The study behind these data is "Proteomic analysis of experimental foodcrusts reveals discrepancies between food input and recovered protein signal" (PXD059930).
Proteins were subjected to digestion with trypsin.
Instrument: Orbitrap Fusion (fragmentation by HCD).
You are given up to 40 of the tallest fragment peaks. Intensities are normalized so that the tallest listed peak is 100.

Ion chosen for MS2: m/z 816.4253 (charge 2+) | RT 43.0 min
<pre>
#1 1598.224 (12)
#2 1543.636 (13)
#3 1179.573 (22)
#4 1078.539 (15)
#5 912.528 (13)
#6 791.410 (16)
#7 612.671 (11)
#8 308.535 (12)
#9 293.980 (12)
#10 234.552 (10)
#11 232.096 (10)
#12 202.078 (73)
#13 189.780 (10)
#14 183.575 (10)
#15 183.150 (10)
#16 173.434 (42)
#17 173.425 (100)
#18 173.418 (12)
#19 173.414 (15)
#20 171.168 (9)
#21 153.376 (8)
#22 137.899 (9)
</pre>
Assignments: 1179.57 y11, 791.41 y8, 1078.54 y10
Putative peptide: IEPITWTGVSGWTGK, probability 0.60
Neutral mass: 1630.836 Da